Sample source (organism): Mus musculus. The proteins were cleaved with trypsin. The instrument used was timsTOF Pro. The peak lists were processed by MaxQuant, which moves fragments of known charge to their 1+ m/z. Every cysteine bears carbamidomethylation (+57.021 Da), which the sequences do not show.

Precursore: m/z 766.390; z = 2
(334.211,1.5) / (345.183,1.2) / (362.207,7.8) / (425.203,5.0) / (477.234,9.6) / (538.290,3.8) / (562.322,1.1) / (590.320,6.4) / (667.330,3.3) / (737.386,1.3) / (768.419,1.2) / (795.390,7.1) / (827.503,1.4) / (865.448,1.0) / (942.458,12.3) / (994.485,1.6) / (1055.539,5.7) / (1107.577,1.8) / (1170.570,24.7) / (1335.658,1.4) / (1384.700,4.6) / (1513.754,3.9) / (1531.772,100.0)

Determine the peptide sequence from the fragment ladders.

Charge 2+ and m/z 766.390 put the neutral mass of the precursor at 1530.765 Da.

y ladder as read from the C-terminus, with water plus a proton (19.018) as the base:
y 425.203: +406.185 = a gap, not read here
y 538.290: +113.087 = L/I
y 667.330: +129.040 = E
y 795.390: +128.060 = Q
y 942.458: +147.068 = F
y 1055.539: +113.081 = L/I
y 1170.570: +115.031 = D
y 1384.700: +214.130 = possibly L/I + T (order not shown)
Gap between the last y ion and the whole peptide (MH+): 147.07 = F

b-ion ladder, read starting at the N-terminus, from a single proton (1.007):
b 362.207: +361.200 = a gap, not read here
b 477.234: +115.027 = D
b 590.320: +113.086 = L/I
b 737.386: +147.066 = F
b 865.448: +128.062 = Q
b 994.485: +129.037 = E
b 1107.577: +113.092 = L/I
From the final b ion to the full peptide (MH+, water subtracted): 406.19 = a gap, not read here

What the steps support is F<gap 214.130>DLFQEL<gap 406.185>; they leave the rest open. L = Leu or Ile.

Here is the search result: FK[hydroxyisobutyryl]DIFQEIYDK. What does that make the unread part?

K[hydroxyisobutyryl] accounts for the 214.130 gap (calc. 214.132).
YDK accounts for the 406.185 gap (calc. 406.185).
Peptide mass: 1530.761 Da (calculated).

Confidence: fairly high, 90%
Peak annotations: 334.211 [a2], 345.183 [b2-NH3], 362.207 [b2], 425.203 [y3], 477.234 [b3], 538.290 [y4], 562.322 [a4], 590.320 [b4], 667.330 [y5], 737.386 [b5], 795.390 [y6], 865.448 [b6], 942.458 [y7], 994.485 [b7], 1055.539 [y8], 1107.577 [b8], 1170.570 [y9], 1384.700 [y10], 1531.772 [prec]